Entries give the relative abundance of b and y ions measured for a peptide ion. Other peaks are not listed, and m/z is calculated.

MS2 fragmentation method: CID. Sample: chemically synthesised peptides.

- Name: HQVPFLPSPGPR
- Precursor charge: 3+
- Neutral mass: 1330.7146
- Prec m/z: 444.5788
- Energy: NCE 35
m/z	rel_int %	annotation
175.119	1	y1
183.100	1	b3++
213.627	2	y4++
231.627	2	b4++
266.125	1	b2
272.172	1	y2
305.669	100	y6++
329.193	1	y3
361.703	63	b6++
362.211	63	y7++
365.193	2	b3
410.229	5	b7++
426.246	17	y4
435.745	16	y8++
453.745	6	b8++
462.246	1	b4
484.272	1	y9++
502.272	1	b9++
513.278	2	y5
533.806	1	y10++
579.309	1	b11++
597.835	1	y11++
609.314	39	b5
610.331	59	y6
722.398	61	b6
723.415	25	y7
819.451	1	b7
870.483	1	y8
906.483	1	b8

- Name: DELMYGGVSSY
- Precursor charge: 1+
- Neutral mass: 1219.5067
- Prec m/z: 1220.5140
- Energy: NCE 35
m/z	rel_int %	annotation
356.145	1	y3
358.161	2	b3
455.214	1	y4
489.201	2	b4
512.235	1	y5
569.257	11	y6
652.265	7	b5
709.286	5	b6
732.320	31	y7
766.308	13	b7
863.360	13	y8
865.376	100	b8
952.408	33	b9
976.444	10	y9
1039.440	42	b10
1105.487	1	y10

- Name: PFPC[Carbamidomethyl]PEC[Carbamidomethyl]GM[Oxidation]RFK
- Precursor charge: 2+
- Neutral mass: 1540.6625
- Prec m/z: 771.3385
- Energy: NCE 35
m/z	rel_int %	annotation
245.128	1	b2
294.181	1	y2
342.181	1	b3
450.282	1	y3
472.210	1	y7++
502.212	2	b4
520.736	2	y8++
597.318	1	y4
599.265	1	b5
600.752	1	y9++
624.752	1	b10++
649.278	100	y10++
654.339	1	y5
698.286	2	b11++
722.812	8	y11++
728.307	4	b6
814.370	3	y6
888.338	1	b7
943.412	1	y7
945.359	1	b8
1040.465	11	y8
1092.395	1	b9
1200.496	1	y9
1248.496	1	b10
1297.549	5	y10
1395.564	1	b11
1444.617	1	y11

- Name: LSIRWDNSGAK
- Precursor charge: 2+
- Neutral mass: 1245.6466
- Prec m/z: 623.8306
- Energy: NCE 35
m/z	rel_int %	annotation
201.123	2	b2
218.150	5	y2
275.171	7	y3
296.140	1	y6++
314.207	1	b3
362.203	10	y4
386.211	1	b6++
389.180	1	y7++
443.233	1	b7++
467.230	3	y8++
470.309	12	b4
476.246	67	y5
486.749	1	b8++
515.259	7	b9++
523.773	14	y9++
550.778	3	b10++
567.289	16	y10++
591.273	14	y6
656.388	5	b5
771.415	100	b6
777.353	20	y7
885.458	16	b7
933.454	5	y8
972.490	12	b8
1029.511	24	b9
1046.538	2	y9
1100.548	63	b10
1133.570	1	y10

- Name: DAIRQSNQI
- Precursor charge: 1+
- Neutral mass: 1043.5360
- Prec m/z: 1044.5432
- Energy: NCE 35
m/z	rel_int %	annotation
300.155	1	b3
374.203	1	y3
456.257	5	b4
461.235	1	y4
584.315	2	b5
589.294	1	y5
671.347	1	b6
745.395	2	y6
785.390	5	b7
858.479	3	y7
913.449	8	b8
929.516	100	y8

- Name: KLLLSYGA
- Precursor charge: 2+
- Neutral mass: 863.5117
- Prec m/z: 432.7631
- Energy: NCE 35
m/z	rel_int %	annotation
147.076	13	y2
234.681	1	b4++
242.186	9	b2
278.197	1	b5++
310.140	31	y3
355.270	45	b3
359.729	1	b6++
388.239	12	b7++
397.172	74	y4
468.354	100	b4
510.256	51	y5
555.386	36	b5
623.340	19	y6
718.450	50	b6
736.424	1	y7
775.471	28	b7

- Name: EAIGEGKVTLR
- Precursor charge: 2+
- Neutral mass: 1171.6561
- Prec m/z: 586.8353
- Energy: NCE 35
m/z	rel_int %	annotation
175.119	3	y1
201.087	10	b2
288.203	5	y2
314.171	3	b3
337.221	9	y6++
343.179	1	b7++
371.193	4	b4
389.251	22	y3
392.714	4	b8++
401.743	3	y7++
430.253	52	y8++
443.237	1	b9++
486.795	100	y9++
488.319	36	y4
499.779	3	b10++
500.235	7	b5
522.314	40	y10++
557.257	13	b6
616.414	10	y5
673.436	70	y6
685.352	7	b7
784.420	10	b8
802.478	18	y7
859.500	74	y8
885.468	3	b9
972.584	10	y9
998.552	7	b10
1043.621	2	y10

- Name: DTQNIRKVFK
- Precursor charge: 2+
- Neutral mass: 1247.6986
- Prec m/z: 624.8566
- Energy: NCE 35
m/z	rel_int %	annotation
217.082	2	b2
294.181	11	y2
339.227	1	y5++
345.140	1	b3
393.250	4	y3
428.735	2	b7++
452.790	4	y7++
459.183	4	b4
478.270	16	b8++
516.819	7	y8++
521.345	6	y4
551.804	30	b9++
567.343	100	y9++
572.267	18	b5
677.446	7	y5
728.369	6	b6
790.530	6	y6
856.464	11	b7
904.573	8	y7
955.532	31	b8
1032.631	1	y8
1102.600	15	b9
1133.679	1	y9

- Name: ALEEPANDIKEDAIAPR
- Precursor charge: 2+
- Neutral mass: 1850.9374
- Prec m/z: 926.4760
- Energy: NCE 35
m/z	rel_int %	annotation
272.172	4	y2
314.171	2	b3
343.209	10	y3
443.214	2	b4
450.251	1	y8++
456.293	3	y4
506.793	2	y9++
527.330	31	y5
540.266	1	b5
605.801	1	b11++
611.304	2	b6
621.328	4	y11++
642.357	10	y6
656.846	1	y12++
705.373	100	y13++
725.346	1	b7
755.375	1	b14++
769.894	17	y14++
771.400	19	y7
834.415	17	y15++
839.420	1	b16++
840.373	8	b8
890.957	2	y16++
899.495	30	y8
953.457	5	b9
1012.579	35	y9
1081.552	1	b10
1127.605	13	y10
1210.595	4	b11
1241.648	11	y11
1312.686	6	y12
1325.622	21	b12
1396.659	3	b13
1409.738	48	y13
1509.743	7	b14
1538.781	2	y14
1580.780	7	b15
1667.823	1	y15
1677.833	1	b16

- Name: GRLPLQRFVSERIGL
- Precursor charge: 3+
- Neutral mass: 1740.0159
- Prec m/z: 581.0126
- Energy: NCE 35
m/z	rel_int %	annotation
189.123	3	y2
212.637	1	b4++
214.130	9	b2
269.179	1	b5++
294.179	1	y5++
302.207	1	y3
327.214	7	b3
333.208	2	b6++
337.695	1	y6++
387.229	1	y7++
411.259	23	b7++
424.267	2	b4
458.309	21	y4
460.764	8	y8++
484.793	7	b8++
534.327	14	b9++
537.351	38	b5
538.814	11	y9++
577.843	1	b10++
587.351	5	y5
602.844	6	y10++
642.365	21	b11++
659.385	9	y11++
665.409	10	b6
674.383	39	y6
707.912	76	y12++
720.415	4	b12++
764.454	100	y13++
773.452	23	y7
805.468	15	b14++
821.510	2	b7
842.504	1	y14++
920.520	23	y8
968.579	1	b8
1076.621	1	y9
1283.722	1	b11
1414.817	1	y12

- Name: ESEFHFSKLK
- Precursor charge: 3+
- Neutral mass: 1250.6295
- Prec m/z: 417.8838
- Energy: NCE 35
m/z	rel_int %	annotation
130.602	3	y2++
147.113	4	y1
217.082	1	b2
238.166	2	y4++
260.197	3	y2
311.700	12	y5++
315.630	1	b5++
346.124	5	b3
380.229	31	y6++
388.292	13	y3
389.164	15	b6++
432.680	1	b7++
453.763	100	y7++
475.324	6	y4
493.193	1	b4
496.727	2	b8++
518.285	27	y8++
553.269	26	b9++
561.801	13	y9++
622.392	2	y5
630.252	1	b5
759.451	1	y6

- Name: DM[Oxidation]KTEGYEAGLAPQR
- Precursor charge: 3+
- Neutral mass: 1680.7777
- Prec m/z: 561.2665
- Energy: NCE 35
m/z	rel_int %	annotation
175.119	1	y1
200.619	3	y3++
236.137	1	y4++
263.070	1	b2
292.679	2	y5++
303.178	1	y2
311.131	1	b5++
321.190	1	y6++
356.709	6	y7++
391.165	2	b3
400.230	80	y3
421.173	5	b7++
421.230	5	y8++
471.267	58	y4
485.695	23	b8++
492.212	1	b4
502.762	3	y9++
521.213	51	b9++
531.272	2	y10++
549.724	27	b10++
584.352	20	y5
606.266	37	b11++
621.255	2	b5
641.373	100	y6
641.785	100	b12++
646.318	2	y12++
678.276	2	b6
690.311	1	b13++
710.365	5	y13++
712.410	14	y7
754.340	4	b14++
841.340	7	b7
841.453	7	y8
970.382	4	b8
1004.516	1	y9
1041.419	1	b9
1061.537	1	y10
1098.441	2	b10
1211.525	1	b11
1282.562	1	b12